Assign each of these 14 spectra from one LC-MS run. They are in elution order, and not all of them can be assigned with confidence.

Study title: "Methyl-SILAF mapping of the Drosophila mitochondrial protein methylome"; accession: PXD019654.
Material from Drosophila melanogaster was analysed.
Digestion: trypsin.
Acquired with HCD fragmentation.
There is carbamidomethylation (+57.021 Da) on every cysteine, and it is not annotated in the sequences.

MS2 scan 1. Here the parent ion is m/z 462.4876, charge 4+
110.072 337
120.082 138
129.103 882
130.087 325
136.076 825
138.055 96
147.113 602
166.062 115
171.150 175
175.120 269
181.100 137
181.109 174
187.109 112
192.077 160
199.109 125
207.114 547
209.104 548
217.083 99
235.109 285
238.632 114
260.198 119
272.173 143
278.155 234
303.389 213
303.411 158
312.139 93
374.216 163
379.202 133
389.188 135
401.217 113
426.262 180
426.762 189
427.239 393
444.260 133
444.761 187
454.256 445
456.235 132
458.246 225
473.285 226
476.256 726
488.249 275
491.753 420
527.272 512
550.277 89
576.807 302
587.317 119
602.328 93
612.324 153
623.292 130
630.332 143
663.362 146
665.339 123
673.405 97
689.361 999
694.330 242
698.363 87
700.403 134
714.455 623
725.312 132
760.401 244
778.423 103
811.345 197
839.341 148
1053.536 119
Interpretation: KTDVTHTQAAVAM(ox)PTMK with an M+1 precursor (confidence 99%)
Annotated peaks:
immonium H: 110.072
y1-H2O: 129.103
y1-NH3: 130.087
y1: 147.113
y3-H2O²⁺: 181.100
y4²⁺: 238.632
y2: 278.155
y3: 379.202
int AVAM(ox): 389.188
b8²⁺: 456.235
y4-H2O: 458.246
y4: 476.256
b9²⁺: 491.753
b10²⁺: 527.272
b11²⁺: 576.807
b12²⁺: 612.324
y5: 623.292
y6-CH4SO: 630.332
y6: 694.330
b10: 1053.536

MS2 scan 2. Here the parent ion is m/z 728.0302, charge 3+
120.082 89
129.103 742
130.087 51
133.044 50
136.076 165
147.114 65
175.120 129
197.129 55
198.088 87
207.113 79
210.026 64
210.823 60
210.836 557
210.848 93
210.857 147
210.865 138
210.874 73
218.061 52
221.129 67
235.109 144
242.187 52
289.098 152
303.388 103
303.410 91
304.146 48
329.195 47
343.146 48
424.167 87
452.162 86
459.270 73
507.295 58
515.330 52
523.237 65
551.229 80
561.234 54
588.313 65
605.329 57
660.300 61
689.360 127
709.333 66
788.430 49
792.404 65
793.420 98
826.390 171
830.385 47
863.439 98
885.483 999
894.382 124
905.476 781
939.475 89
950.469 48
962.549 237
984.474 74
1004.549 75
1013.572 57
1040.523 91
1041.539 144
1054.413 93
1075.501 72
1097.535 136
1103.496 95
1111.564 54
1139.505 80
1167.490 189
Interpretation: M(ox)RPFSGSDCLKPVTEGINR with an M+2 precursor (confidence 99%)
Annotated peaks:
immonium F: 120.082
immonium C(cam): 133.044
y1: 175.120
b2: 304.146
y4: 459.270
y9²⁺: 507.295
y5: 588.313
y6: 689.360
y7: 788.430
b8-CH4SO: 830.385
y8: 885.483
b8: 894.382
y9: 1013.572
b9: 1054.413
b10-CH4SO: 1103.496
a10: 1139.505
b10: 1167.490

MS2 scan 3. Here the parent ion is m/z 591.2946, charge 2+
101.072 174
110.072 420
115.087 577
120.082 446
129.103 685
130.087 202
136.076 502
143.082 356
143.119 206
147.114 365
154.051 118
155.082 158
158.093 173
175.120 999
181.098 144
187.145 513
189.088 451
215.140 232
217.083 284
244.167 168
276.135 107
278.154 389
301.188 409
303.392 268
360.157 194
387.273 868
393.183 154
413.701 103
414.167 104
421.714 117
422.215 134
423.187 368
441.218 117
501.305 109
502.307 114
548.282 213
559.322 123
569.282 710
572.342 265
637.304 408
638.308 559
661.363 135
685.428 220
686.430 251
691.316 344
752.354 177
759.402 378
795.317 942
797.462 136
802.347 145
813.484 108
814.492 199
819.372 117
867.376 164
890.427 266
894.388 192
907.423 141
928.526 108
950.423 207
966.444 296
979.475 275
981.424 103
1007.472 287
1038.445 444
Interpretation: TLADAEGDVLR, carrying a sodium ion in place of a proton (+21.982 Da) at an undetermined site (confidence 90%)
Annotated peaks:
y1-NH3: 158.093
y1: 175.120
a2: 187.145
b2: 215.140
y3: 387.273
b4: 423.187
y5: 559.322
y7: 759.402
b8: 795.317
b9: 894.388
y9-NH3: 950.423
a10: 979.475
b10: 1007.472

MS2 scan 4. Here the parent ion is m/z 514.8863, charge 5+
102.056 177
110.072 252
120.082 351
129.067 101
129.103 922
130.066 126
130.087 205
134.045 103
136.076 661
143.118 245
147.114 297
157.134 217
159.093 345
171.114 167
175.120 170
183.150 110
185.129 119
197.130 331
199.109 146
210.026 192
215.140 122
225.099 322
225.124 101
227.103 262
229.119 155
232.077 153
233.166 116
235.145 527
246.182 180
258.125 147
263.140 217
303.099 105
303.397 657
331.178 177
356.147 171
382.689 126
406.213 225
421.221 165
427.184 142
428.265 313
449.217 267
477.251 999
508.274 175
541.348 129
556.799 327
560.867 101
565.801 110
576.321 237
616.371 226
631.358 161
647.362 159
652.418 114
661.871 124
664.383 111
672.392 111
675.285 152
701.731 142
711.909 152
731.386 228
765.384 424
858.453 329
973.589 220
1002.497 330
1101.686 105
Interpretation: ELSHPIAREPPIVKPEEAVACVK with an M+1 precursor (confidence 90%)
Annotated peaks:
a1: 102.056
immonium H: 110.072
y1-H2O: 129.103
y1-NH3: 130.087
y1: 147.114
a2: 215.140
b2-H2O: 225.124
y2: 246.182
int PEE: 356.147
y3: 406.213
int PEEA: 427.184
b4-H2O: 449.217
y4: 477.251
b9-H2O²⁺: 508.274
b10-H2O²⁺: 556.799
b10²⁺: 565.801
y5: 576.321
y6: 647.362
b12-H2O²⁺: 661.871
int PIAREP: 664.383
y19³⁺: 701.731
y9: 1002.497

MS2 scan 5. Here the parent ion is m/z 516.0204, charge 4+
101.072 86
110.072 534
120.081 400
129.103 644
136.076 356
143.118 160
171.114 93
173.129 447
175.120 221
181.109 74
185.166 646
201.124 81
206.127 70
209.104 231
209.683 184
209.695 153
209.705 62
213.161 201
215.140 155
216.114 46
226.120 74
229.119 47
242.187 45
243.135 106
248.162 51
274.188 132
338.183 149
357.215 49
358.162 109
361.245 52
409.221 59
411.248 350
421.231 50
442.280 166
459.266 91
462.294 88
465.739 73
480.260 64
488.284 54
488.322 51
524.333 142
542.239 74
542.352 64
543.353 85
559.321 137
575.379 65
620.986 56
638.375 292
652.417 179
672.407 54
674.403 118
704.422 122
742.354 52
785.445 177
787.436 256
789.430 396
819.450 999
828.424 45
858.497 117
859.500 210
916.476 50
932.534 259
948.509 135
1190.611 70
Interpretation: TVHAAFDKGGQYFNIHVR with an M+1 precursor (confidence 99%)
Annotated peaks:
immonium Q: 101.072
immonium H: 110.072
immonium F: 120.081
immonium Y: 136.076
a2: 173.129
y1: 175.120
b2: 201.124
y3²⁺: 206.127
y2: 274.188
b3: 338.183
b4: 409.221
y3: 411.248
y16⁴⁺: 465.739
b5: 480.260
y4: 524.333
y5: 638.375
b7: 742.354
y6: 785.445
y7: 948.509
y10: 1190.611

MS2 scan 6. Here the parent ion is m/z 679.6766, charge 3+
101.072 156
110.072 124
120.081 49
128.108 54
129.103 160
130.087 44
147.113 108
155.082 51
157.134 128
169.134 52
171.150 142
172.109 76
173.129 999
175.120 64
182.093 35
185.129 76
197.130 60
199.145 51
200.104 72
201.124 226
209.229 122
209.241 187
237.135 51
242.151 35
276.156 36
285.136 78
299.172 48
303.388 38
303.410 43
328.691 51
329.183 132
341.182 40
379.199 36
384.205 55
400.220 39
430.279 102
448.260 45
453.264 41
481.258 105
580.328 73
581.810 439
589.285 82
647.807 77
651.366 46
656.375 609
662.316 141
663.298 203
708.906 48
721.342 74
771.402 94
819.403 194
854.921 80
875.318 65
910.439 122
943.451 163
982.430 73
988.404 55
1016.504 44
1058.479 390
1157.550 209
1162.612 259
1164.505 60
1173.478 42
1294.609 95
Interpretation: SIQAPVFHVN(deam)GDDPEALAR (confidence 99%)
Annotated peaks:
immonium Q: 101.072
immonium H: 110.072
immonium F: 120.081
int AL-CO: 157.134
int PV-CO: 169.134
int QA-CO: 172.109
a2: 173.129
y1: 175.120
int AL: 185.129
int PV: 197.130
int QA: 200.104
b2: 201.124
int HV: 237.135
int IQ: 242.151
int FH: 285.136
y6²⁺: 328.691
b3: 329.183
int VFH: 384.205
b4: 400.220
y4: 430.279
int PVFH: 481.258
int PVFHV: 580.328
y12²⁺: 647.807
y6: 656.375
y13²⁺: 721.342
y7: 771.402
y15²⁺: 819.403
y16²⁺: 854.921
y17-NH3²⁺: 910.439
y9: 943.451
y10: 1058.479
y11: 1157.550
y12: 1294.609

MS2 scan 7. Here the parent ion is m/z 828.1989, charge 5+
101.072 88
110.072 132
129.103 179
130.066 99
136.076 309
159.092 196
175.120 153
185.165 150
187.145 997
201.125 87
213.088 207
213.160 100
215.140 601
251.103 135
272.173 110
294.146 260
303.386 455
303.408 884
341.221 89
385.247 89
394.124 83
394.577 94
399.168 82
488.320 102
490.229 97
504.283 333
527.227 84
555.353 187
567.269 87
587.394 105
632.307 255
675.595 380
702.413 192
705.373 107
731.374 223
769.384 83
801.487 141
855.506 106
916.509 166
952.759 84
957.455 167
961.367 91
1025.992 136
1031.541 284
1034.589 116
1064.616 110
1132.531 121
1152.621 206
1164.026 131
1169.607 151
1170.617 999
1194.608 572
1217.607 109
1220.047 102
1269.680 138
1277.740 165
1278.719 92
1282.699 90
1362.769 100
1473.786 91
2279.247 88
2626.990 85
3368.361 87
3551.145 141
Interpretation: VLDKVPSSVEDLPDWQYDGSSTYQAHGENSDTTLKPR with an M+2 precursor (confidence 60%); alternatively VLDKVPSSVEDLPDWQ(deam)YDGSSTYQAHGENSDTTLKPR with an M+1 precursor (confidence 25%); alternatively something unlisted (confidence 15%)
A deamidated peptide is hard to tell from a heavier isotope of the unmodified one.
Annotated peaks, assuming the first:
immonium Q: 101.072
immonium H: 110.072
immonium Y: 136.076
immonium W: 159.092
y1: 175.120
a2: 185.165
b2: 213.160
y2: 272.173
b5: 555.353
y9: 1031.541
y21²⁺: 1164.026
b11: 1169.607
b11+i: 1170.617
y11: 1217.607
b12: 1282.699

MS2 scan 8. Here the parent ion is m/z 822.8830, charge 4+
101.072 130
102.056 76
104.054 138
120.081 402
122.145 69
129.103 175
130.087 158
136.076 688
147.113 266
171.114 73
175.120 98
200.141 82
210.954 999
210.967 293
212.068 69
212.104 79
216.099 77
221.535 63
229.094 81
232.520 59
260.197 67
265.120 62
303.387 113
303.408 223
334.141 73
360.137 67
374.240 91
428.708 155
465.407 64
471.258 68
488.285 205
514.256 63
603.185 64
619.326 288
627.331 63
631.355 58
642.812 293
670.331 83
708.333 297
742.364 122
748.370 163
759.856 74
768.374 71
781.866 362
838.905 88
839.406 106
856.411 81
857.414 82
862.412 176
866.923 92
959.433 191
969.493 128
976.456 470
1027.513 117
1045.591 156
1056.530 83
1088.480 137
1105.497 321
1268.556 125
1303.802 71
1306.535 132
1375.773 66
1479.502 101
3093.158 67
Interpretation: YRGHLDNISNNMFIGATN(deam)YENNEMNNIK with an M+1 precursor (confidence 50%); alternatively YRGHLDNISNNMFIGATNYENNEMNNIK with an M+2 precursor (confidence 40%)
A deamidated peptide is hard to tell from a heavier isotope of the unmodified one.
Annotated peaks, assuming the first:
immonium E: 102.056
immonium M: 104.054
immonium F: 120.081
y1-H2O: 129.103
y1-NH3: 130.087
immonium Y: 136.076
y1: 147.113
int IG: 171.114
int NN: 229.094
y2: 260.197
int NNM: 360.137
y3: 374.240
b7²⁺: 428.708
y4-NH3: 471.258
y4: 488.285
b4: 514.256
y5: 619.326
b5: 627.331
b11²⁺: 642.812
b12²⁺: 708.333
b6: 742.364
y6: 748.370
b13²⁺: 781.866
b7: 856.411
b7+i: 857.414
y7: 862.412
b15²⁺: 866.923
y8-NH3: 959.433
b8: 969.493
y8: 976.456
b9: 1056.530
y9-NH3: 1088.480
y9: 1105.497
y10: 1268.556

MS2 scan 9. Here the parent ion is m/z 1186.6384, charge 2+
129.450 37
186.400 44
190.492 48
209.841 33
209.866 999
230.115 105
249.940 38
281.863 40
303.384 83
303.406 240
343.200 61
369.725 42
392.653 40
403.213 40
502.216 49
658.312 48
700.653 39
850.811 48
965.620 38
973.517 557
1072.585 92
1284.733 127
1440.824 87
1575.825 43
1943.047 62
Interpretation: TQLSPSETSGVVLVPATTVTPMR with an M+1 precursor (confidence 90%)
Annotated peaks:
b2: 230.115
b3: 343.200
y3: 403.213
int PSETS: 502.216
y9: 973.517
y10: 1072.585
y12: 1284.733
y14: 1440.824

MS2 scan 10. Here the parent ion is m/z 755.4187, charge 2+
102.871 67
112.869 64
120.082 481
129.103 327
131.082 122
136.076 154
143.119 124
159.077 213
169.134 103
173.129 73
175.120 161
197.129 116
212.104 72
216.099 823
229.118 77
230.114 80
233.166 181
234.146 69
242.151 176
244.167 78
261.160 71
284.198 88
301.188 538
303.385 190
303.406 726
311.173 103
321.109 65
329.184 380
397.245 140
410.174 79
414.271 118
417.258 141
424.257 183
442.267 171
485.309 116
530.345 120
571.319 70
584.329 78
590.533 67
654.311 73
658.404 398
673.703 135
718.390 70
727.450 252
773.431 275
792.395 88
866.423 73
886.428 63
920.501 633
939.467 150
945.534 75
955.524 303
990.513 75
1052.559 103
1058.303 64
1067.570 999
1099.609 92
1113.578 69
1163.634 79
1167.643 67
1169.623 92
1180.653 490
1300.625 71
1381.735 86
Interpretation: SAGLLFFDQINRK with an M+1 precursor (confidence 99%)
Annotated peaks:
immonium F: 120.082
y1-H2O: 129.103
a2: 131.082
b2: 159.077
b3: 216.099
int LF-CO: 233.166
int QI: 242.151
int LF: 261.160
int GLL: 284.198
a4: 301.188
b4-H2O: 311.173
b4: 329.184
int FFD: 410.174
a5: 414.271
y3: 417.258
b5-H2O: 424.257
b5: 442.267
y4: 530.345
y5: 658.404
b7-H2O: 718.390
y6: 773.431
y7: 920.501
y8: 1067.570
y9-NH3: 1163.634
y9: 1180.653

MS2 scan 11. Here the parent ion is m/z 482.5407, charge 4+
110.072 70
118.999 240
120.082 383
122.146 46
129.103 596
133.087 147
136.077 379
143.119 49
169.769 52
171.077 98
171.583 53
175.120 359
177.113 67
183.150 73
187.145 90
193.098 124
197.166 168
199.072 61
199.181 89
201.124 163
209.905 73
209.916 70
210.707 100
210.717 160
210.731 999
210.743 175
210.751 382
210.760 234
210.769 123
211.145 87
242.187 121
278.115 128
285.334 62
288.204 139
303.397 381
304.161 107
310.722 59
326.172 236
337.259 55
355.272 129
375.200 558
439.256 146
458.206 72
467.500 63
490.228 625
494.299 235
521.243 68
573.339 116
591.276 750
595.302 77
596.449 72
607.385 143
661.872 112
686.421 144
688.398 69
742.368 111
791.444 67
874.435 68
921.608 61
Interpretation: KIIKLPLDLSTLTDAER with an M+1 precursor (confidence 99%)
Annotated peaks:
y1: 175.120
b2: 242.187
y2: 304.161
int PLD: 326.172
b3-H2O: 337.259
b3: 355.272
y3: 375.200
int LPLD: 439.256
y4: 490.228
y5: 591.276
b5: 596.449
y8-H2O: 874.435
b8: 921.608

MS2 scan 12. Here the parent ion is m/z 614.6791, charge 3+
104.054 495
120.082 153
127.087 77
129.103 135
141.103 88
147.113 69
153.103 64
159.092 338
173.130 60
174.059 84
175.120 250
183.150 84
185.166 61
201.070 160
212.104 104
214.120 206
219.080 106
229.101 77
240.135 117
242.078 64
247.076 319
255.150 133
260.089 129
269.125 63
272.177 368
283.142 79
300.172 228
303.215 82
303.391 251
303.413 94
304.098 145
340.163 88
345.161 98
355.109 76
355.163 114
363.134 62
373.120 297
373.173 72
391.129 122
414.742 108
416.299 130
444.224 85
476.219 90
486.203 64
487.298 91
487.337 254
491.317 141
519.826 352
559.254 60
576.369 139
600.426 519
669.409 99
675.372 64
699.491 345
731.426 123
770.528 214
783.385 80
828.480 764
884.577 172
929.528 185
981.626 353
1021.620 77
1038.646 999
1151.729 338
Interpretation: MDGSIWLGPNAVLALKR with an M+1 precursor (confidence 99%)
Annotated peaks:
immonium M: 104.054
immonium W: 159.092
y1: 175.120
int PN: 212.104
a2: 219.080
int DGS-H2O: 242.078
b2: 247.076
int DGS: 260.089
int GPN: 269.125
int IW-CO: 272.177
int PNA: 283.142
int IW: 300.172
y2: 303.215
b3: 304.098
int GPNA: 340.163
a4: 363.134
b4-H2O: 373.120
int DGSI: 373.173
b4: 391.129
y3: 416.299
int GSIW: 444.224
b5-H2O: 486.203
y4: 487.337
y9²⁺: 491.317
y10²⁺: 519.826
y11²⁺: 576.369
y5: 600.426
y12²⁺: 669.409
y6: 699.491
y7: 770.528
y8: 884.577
y9: 981.626
y10-NH3: 1021.620
y10: 1038.646
y11: 1151.729

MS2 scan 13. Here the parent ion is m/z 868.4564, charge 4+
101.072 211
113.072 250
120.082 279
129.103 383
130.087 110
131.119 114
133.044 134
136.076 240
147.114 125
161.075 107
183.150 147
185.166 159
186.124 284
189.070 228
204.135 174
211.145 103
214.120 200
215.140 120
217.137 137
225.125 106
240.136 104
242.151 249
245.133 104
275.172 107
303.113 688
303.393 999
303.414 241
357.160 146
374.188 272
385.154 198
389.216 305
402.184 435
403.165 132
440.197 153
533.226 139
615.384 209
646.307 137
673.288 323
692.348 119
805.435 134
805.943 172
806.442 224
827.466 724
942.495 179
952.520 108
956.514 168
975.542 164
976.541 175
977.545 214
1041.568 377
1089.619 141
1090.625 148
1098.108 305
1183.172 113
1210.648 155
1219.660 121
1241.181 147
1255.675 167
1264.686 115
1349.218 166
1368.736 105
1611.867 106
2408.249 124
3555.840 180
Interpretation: GMNVMLQSEN(deam)GILGLGPFPTKDKVDPDLINAGK with an M+1 precursor (confidence 45%); alternatively GMNVMLQSENGILGLGPFPTKDKVDPDLINAGK with an M+2 precursor (confidence 40%); alternatively something unlisted (confidence 15%)
A deamidated peptide is hard to tell from a heavier isotope of the unmodified one.
Annotated peaks, assuming the first:
immonium Q: 101.072
immonium F: 120.082
y1-H2O: 129.103
y1-NH3: 130.087
y1: 147.114
a2: 161.075
y2-H2O: 186.124
b2: 189.070
y2: 204.135
y3: 275.172
b3: 303.113
a4: 374.188
b4-NH3: 385.154
y4: 389.216
b4: 402.184
b5: 533.226
y6: 615.384
b6: 646.307
y15²⁺: 805.943
y15²⁺+i: 806.442
y8: 827.466
y9: 942.495
y18²⁺: 956.514
y10: 1041.568
y21²⁺: 1098.108
y23²⁺: 1183.172

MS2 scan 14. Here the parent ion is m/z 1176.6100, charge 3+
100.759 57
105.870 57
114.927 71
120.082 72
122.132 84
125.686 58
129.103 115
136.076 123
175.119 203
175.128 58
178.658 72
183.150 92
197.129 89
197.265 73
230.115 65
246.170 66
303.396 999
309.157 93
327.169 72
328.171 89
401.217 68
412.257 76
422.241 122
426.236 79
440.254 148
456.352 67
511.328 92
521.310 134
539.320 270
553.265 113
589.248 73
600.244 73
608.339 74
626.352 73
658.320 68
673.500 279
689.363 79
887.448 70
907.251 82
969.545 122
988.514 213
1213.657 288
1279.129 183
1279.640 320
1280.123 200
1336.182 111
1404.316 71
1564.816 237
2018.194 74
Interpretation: VPAGTIVSMIPIN(deam)SLYSEEYFPKPTEFLPER with an M+2 precursor (confidence 90%)
Annotated peaks:
immonium F: 120.082
immonium Y: 136.076
y1: 175.119
b2: 197.129
int AGT: 230.115
int PAGT: 327.169
y3: 401.217
b5: 426.236
int PAGTI: 440.254
a6: 511.328
b6-H2O: 521.310
b6: 539.320
b10: 969.545
y8: 988.514
y10: 1213.657
y21²⁺: 1279.129
y21²⁺+i: 1279.640